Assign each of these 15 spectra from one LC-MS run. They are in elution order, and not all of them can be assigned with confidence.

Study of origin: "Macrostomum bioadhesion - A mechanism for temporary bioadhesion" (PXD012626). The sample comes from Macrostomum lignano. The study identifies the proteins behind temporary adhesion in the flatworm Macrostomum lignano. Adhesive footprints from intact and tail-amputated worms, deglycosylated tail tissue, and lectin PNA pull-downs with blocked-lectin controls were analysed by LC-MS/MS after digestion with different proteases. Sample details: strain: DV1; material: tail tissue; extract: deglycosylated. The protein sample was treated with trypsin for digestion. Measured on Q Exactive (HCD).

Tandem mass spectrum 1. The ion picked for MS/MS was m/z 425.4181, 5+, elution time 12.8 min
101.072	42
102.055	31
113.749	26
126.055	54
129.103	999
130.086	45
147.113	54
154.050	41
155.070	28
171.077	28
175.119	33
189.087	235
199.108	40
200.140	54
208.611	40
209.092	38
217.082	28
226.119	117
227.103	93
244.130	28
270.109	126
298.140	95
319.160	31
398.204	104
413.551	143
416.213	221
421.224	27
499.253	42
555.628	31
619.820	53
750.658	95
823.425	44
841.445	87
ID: SEDKPEAKPGDKPEAKPGDK, probability 90%
Monoisotopic mass: 2122.0542 Da | Error: -0.1 ppm | Bonds covered: 6 of 19
Explained peaks:
- 129.103: y1-H2O
- 189.087: a2
- 416.213: y4
- 413.551: y12+++
- 270.109: int(PGD)
- 398.204: y4-H2O
- 298.140: int(PEA)
- 841.445: y8
- 147.113: y1
- 619.820: y12++
- 130.086: y1-NH3
- 823.425: y8-H2O
- 208.611: y4++
- 102.055: imm. E
- 319.160: y3
- 217.082: b2
- 244.130: y2-H2O
- 421.224: y8++

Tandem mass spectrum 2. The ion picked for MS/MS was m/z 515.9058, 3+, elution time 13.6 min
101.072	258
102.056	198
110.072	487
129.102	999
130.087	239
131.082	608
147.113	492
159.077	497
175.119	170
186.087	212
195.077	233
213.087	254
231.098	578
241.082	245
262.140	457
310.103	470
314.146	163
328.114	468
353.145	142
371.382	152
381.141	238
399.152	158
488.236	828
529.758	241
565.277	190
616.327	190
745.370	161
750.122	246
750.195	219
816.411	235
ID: EESAAGGQAEKPEDK, probability 99%
Monoisotopic mass: 1544.6954 Da | Error: +0.1 ppm | Bonds covered: 8 of 14
Explained peaks:
- 129.102: y1-H2O
- 488.236: y4
- 131.082: int(SA-CO)
- 231.098: a2
- 159.077: int(SA)
- 147.113: y1
- 328.114: b3-H2O
- 262.140: y2
- 101.072: imm. Q
- 241.082: b2-H2O
- 529.758: y10++
- 130.087: y1-NH3
- 816.411: y7
- 186.087: int(GQ)
- 102.056: a1
- 565.277: y11++
- 616.327: y5
- 314.146: int(AGGQ)
- 745.370: y6
- 399.152: b4-H2O

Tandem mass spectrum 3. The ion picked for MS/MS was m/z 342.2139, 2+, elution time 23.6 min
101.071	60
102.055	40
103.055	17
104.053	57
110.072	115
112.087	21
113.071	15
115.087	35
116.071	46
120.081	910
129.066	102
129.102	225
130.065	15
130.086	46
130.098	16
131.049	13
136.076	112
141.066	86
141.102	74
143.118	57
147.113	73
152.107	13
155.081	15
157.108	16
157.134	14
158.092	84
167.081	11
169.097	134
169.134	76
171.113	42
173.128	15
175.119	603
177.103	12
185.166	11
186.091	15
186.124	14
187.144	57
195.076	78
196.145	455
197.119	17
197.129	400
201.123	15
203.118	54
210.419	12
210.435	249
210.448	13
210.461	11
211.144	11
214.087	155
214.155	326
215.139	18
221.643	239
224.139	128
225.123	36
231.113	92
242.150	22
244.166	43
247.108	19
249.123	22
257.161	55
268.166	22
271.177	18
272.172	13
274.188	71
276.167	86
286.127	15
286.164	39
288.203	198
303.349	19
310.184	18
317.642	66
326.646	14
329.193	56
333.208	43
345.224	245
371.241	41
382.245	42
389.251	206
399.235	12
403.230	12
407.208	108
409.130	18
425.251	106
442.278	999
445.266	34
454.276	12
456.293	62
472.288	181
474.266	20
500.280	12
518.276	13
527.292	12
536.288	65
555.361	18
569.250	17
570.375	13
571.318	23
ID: GALGPLR, probability 35%; AGIAVPR, probability 5%
Another sequence also explains some of the peaks.
Explained peaks for the first candidate:
- 442.278: y4
- 175.119: y1
- 214.155: a3
- 221.643: y4++
- 288.203: y2
- 224.139: b3-H2O
- 425.251: y4-NH3
- 129.066: b2
- 158.092: y1-NH3
- 101.071: a2
- 333.208: precursor-H2O++
- 268.166: int(LGP)
- 242.150: b3
- 112.087: imm. R-NH3
- 271.177: y2-NH3
- 555.361: y5
- 157.108: y1-H2O

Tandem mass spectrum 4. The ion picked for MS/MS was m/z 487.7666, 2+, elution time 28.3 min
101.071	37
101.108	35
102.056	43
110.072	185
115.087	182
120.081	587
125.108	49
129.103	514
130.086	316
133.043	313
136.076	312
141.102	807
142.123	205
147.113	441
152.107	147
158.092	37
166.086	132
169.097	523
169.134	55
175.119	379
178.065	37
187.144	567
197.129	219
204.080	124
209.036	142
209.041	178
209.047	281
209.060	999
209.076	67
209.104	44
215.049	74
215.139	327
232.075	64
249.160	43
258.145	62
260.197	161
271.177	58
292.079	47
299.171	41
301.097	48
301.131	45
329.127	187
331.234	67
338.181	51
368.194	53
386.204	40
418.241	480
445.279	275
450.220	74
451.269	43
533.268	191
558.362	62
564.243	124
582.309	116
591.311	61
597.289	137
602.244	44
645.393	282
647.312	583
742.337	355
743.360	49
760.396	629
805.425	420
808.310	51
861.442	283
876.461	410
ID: LTLNDGSVR, probability 95%
Monoisotopic mass: 973.5193 Da | Error: -0.6 ppm | Bonds covered: 6 of 8
Explained peaks:
- 760.396: y7
- 647.312: y6
- 187.144: a2
- 418.241: y4
- 175.119: y1
- 215.139: b2
- 861.442: y8
- 197.129: b2-H2O
- 533.268: y5
- 597.289: b6-NH3
- 158.092: y1-NH3

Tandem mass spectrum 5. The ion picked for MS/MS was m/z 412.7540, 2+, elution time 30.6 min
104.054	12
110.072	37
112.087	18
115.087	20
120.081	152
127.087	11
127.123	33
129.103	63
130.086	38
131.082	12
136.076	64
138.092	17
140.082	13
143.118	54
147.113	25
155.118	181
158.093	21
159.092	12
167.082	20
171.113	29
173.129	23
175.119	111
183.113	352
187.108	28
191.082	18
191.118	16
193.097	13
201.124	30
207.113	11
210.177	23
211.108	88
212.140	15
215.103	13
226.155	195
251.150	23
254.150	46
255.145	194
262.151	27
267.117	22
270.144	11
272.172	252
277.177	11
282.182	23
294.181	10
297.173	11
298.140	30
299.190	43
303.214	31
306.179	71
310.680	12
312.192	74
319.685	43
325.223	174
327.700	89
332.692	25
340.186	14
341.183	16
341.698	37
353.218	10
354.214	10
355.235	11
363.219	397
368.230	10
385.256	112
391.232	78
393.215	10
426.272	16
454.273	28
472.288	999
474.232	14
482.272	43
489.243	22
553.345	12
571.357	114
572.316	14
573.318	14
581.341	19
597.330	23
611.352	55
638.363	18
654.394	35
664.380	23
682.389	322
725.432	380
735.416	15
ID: unassigned

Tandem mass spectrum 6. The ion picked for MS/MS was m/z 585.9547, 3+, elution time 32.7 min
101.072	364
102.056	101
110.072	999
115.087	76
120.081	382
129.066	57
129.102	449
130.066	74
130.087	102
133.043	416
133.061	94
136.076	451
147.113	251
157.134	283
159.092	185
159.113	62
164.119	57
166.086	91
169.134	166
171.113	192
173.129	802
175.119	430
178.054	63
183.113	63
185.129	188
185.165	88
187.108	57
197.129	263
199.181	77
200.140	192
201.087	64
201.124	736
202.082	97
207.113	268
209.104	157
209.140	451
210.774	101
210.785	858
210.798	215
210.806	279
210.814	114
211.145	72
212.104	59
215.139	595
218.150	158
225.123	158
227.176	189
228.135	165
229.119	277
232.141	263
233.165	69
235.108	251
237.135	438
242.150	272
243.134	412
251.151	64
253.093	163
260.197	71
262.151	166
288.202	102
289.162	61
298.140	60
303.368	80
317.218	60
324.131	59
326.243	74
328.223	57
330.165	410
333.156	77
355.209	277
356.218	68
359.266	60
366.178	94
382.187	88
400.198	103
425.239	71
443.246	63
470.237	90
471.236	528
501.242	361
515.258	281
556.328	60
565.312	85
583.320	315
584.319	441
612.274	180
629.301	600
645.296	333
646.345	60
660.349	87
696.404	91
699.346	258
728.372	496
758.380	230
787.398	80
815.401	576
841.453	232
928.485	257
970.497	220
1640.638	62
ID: HVYAIDC(+57.02)SNIIDHAK, probability 99%
Monoisotopic mass: 1754.8410 Da | Error: +0.7 ppm | Bonds covered: 11 of 14
Explained peaks:
- 110.072: imm. H
- 201.124: y2-NH3
- 471.236: b4
- 136.076: imm. Y
- 209.140: a2
- 129.102: y1-H2O
- 584.319: b5
- 237.135: b2
- 133.043: imm. C(cam)
- 583.320: y5
- 355.209: y3
- 699.346: b6
- 147.113: y1
- 200.140: y2-H2O
- 218.150: y2
- 400.198: b3
- 130.087: y1-NH3
- 366.178: int(IDH)
- 696.404: y6
- 470.237: y4
- 382.187: b3-H2O
- 565.312: y5-H2O
- 556.328: a5
- 324.131: int(DHA)

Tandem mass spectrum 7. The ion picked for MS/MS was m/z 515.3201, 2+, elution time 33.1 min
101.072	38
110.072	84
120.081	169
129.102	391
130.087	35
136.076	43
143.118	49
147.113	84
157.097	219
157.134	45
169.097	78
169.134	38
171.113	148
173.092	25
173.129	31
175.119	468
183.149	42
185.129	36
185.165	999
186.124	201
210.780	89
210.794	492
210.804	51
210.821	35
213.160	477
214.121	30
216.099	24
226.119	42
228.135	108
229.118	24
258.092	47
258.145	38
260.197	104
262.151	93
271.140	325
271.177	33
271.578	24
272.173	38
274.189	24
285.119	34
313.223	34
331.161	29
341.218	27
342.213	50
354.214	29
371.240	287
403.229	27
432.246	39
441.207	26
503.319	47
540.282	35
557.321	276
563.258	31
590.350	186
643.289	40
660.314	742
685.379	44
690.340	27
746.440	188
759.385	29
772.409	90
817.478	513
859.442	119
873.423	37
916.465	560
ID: VLAGVSGSVIK, probability 95%
Monoisotopic mass: 1028.6230 Da | Error: +2.6 ppm | Bonds covered: 7 of 10
Explained peaks:
- 185.165: a2
- 817.478: y9
- 213.160: b2
- 129.102: y1-H2O
- 746.440: y8
- 590.350: y6
- 228.135: int(AGV)
- 260.197: y2
- 147.113: y1
- 503.319: y5
- 130.087: y1-NH3
- 313.223: a4
- 331.161: int(VSGS)
- 341.218: b4

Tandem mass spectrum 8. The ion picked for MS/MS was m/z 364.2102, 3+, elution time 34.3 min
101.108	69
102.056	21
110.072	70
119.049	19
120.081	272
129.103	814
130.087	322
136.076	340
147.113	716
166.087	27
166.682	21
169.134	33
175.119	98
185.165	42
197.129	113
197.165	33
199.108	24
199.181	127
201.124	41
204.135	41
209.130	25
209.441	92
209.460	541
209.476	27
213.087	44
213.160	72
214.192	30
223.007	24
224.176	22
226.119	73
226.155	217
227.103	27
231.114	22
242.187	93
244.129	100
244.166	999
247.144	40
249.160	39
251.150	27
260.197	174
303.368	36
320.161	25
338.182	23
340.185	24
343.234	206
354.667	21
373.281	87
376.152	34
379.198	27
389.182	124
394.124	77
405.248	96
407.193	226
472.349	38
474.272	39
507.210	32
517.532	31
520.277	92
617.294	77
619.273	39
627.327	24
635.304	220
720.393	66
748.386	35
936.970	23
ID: DKYPDVLIK, probability 95%
Monoisotopic mass: 1089.6070 Da | Error: +1.6 ppm | Bonds covered: 6 of 8
Explained peaks:
- 129.103: y1-H2O
- 147.113: y1
- 136.076: imm. Y
- 130.087: y1-NH3
- 407.193: b3
- 260.197: y2
- 389.182: b3-H2O
- 244.129: b2
- 242.187: y2-H2O
- 373.281: y3
- 226.119: b2-H2O
- 101.108: imm. K
- 619.273: b5
- 472.349: y4
- 376.152: int(YPD)
- 379.198: a3
- 227.103: b2-NH3

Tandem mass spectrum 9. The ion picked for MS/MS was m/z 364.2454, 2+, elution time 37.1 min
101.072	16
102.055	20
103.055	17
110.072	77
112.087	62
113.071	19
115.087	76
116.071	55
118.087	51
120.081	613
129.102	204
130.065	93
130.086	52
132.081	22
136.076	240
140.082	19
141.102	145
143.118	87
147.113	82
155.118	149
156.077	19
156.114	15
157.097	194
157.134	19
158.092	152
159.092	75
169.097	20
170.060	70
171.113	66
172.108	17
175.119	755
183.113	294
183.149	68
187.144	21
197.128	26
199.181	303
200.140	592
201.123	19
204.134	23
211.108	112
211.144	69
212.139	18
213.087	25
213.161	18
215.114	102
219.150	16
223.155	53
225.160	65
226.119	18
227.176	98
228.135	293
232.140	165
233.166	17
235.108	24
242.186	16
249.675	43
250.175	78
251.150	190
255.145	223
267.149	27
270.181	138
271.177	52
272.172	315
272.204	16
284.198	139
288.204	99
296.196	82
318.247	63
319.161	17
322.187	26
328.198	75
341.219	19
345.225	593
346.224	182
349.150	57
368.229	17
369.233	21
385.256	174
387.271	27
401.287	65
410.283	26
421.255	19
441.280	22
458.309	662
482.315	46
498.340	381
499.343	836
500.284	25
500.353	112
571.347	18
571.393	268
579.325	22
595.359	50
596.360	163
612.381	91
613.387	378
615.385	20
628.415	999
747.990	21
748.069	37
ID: VGLLIGR, probability 90%
Monoisotopic mass: 726.4752 Da | Error: +1.4 ppm | Bonds covered: 6 of 6
Explained peaks:
- 628.415: y6
- 175.119: y1
- 458.309: y4
- 345.225: y3
- 571.393: y5
- 129.102: a2
- 157.097: b2
- 232.140: y2
- 158.092: y1-NH3
- 284.198: int(GLL)
- 270.181: b3
- 215.114: y2-NH3
- 328.198: y3-NH3
- 112.087: imm. R-NH3
- 441.280: y4-NH3
- 242.186: a3

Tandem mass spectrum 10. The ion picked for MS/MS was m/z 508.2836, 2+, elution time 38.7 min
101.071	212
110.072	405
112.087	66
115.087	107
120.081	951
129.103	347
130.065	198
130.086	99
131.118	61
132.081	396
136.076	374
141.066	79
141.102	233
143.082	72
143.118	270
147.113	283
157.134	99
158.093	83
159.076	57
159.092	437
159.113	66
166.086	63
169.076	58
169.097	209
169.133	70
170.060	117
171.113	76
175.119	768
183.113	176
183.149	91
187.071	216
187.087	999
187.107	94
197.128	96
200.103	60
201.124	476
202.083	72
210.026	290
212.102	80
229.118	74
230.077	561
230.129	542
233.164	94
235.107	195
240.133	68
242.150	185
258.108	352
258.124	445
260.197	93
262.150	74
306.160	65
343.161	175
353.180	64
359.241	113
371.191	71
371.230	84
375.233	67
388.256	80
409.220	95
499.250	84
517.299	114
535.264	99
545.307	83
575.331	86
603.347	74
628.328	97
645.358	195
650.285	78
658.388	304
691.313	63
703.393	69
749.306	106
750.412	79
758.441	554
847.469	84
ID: AWLQEQLK, probability 95%
Monoisotopic mass: 1014.5498 Da | Error: +2.8 ppm | Bonds covered: 6 of 7
Explained peaks:
- 758.441: y6
- 230.129: a2
- 258.124: b2
- 159.092: imm. W
- 129.103: y1-H2O
- 147.113: y1
- 101.071: imm. Q
- 645.358: y5
- 517.299: y4
- 130.086: y1-NH3
- 628.328: y5-NH3
- 260.197: y2
- 499.250: int(LQEQ)
- 371.230: y3-NH3
- 388.256: y3
- 371.191: int(LQE)
- 353.180: int(LQE-H2O)

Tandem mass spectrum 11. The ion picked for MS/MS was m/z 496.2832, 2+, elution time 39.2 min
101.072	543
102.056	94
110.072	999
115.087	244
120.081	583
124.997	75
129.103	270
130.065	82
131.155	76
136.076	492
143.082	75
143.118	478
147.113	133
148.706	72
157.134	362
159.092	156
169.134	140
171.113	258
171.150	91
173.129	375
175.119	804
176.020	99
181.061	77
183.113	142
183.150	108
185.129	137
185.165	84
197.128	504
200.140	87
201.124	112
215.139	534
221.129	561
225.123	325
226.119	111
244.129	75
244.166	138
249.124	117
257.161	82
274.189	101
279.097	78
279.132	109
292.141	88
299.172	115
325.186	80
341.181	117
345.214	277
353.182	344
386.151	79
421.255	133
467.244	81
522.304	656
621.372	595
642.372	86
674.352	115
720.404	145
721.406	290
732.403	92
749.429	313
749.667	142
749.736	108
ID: ELQVTFVR, probability 98%
Monoisotopic mass: 990.5498 Da | Error: +2.0 ppm | Bonds covered: 6 of 7
Explained peaks:
- 175.119: y1
- 522.304: y4
- 621.372: y5
- 120.081: imm. F
- 101.072: imm. Q
- 215.139: a2
- 353.182: b3-H2O
- 225.123: b2-H2O
- 749.429: y6
- 421.255: y3
- 274.189: y2
- 102.056: a1
- 732.403: y6-NH3
- 257.161: y2-NH3

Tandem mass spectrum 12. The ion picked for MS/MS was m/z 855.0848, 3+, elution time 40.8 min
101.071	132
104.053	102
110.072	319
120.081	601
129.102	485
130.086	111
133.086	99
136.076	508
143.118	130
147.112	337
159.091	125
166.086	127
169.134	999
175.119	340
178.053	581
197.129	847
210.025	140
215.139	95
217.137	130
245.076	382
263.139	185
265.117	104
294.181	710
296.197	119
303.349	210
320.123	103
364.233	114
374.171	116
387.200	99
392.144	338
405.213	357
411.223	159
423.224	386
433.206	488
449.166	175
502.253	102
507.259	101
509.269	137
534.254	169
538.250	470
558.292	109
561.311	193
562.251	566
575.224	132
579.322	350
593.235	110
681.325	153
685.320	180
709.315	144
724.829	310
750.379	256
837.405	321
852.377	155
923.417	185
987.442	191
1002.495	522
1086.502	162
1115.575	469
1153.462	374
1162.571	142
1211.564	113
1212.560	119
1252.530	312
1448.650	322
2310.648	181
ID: LLHSQPGPDGIPVVDDATDESAMAK, probability 90%
Monoisotopic mass: 2562.2272 Da | Error: +2.1 ppm | Bonds covered: 10 of 24 | Protein match: Uncharacterized protein (BOX15_Mlig005061g3, A0A267GJF3)
Explained peaks:
- 1002.495: b10
- 129.102: y1-H2O
- 1115.575: b11
- 1153.462: y11
- 579.322: b5
- 147.112: y1
- 1448.650: y14
- 110.072: imm. H
- 1252.530: y12
- 724.829: y14++
- 561.311: b5-H2O
- 923.417: y9
- 411.223: int(PVVD)
- 852.377: y8
- 101.071: imm. Q
- 296.197: int(PVV)
- 364.233: b3
- 130.086: y1-NH3
- 558.292: b11++
- 104.053: imm. M
- 507.259: y5

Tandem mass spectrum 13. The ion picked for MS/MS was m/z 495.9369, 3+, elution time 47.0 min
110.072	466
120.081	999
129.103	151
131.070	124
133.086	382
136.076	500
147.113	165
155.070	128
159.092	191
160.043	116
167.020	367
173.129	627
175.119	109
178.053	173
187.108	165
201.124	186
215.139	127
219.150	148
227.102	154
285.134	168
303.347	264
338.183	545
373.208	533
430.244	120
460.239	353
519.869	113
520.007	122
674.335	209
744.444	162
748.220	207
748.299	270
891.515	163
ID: SLHFLTLDVSPEK, probability 85%
Monoisotopic mass: 1484.7875 Da | Error: +0.9 ppm | Bonds covered: 6 of 12
Explained peaks:
- 120.081: imm. F
- 173.129: a2
- 338.183: b3
- 373.208: y3
- 110.072: imm. H
- 460.239: y4
- 674.335: y6
- 201.124: b2
- 285.134: int(HF)
- 147.113: y1
- 187.108: y3++
- 227.102: int(PE)
- 129.103: y1-H2O
- 215.139: int(LT)

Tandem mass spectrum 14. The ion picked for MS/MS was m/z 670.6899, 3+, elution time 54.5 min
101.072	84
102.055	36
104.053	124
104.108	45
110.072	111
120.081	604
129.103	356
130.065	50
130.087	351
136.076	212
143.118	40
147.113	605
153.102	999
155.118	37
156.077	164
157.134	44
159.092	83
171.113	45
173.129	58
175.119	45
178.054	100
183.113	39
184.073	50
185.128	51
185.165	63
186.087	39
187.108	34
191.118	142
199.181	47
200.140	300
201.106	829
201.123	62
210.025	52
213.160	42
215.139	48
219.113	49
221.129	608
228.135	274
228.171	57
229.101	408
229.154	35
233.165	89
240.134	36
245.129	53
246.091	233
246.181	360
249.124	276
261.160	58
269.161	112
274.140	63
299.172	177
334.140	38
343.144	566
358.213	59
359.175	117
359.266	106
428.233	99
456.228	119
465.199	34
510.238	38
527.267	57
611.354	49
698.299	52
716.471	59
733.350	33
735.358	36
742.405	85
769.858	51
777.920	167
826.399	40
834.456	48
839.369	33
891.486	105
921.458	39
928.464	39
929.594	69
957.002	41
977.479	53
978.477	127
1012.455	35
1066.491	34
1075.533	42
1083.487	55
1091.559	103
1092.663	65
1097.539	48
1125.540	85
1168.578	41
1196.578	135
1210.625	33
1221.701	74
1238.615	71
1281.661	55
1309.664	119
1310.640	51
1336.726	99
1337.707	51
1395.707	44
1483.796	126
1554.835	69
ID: not identified

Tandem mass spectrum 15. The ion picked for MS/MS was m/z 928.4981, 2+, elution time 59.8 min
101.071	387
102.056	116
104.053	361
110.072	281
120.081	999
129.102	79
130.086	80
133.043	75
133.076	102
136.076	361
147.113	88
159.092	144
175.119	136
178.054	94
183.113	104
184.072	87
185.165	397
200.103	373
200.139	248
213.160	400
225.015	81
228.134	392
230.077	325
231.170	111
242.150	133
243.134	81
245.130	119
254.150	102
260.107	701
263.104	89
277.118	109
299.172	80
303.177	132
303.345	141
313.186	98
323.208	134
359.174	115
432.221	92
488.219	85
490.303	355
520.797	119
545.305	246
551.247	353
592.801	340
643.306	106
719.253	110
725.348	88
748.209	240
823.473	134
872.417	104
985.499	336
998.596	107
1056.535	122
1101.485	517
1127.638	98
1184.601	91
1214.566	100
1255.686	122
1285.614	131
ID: MQVELQELQLVLEQR, probability 90%
Monoisotopic mass: 1854.9873 Da | Error: -3.1 ppm | Bonds covered: 10 of 14
Explained peaks:
- 260.107: b2
- 101.071: imm. Q
- 104.053: imm. M
- 545.305: y4
- 175.119: y1
- 303.177: y2
- 1255.686: y10
- 102.056: imm. E
- 359.174: b3
- 998.596: y8
- 1127.638: y9
- 432.221: y3
- 488.219: b4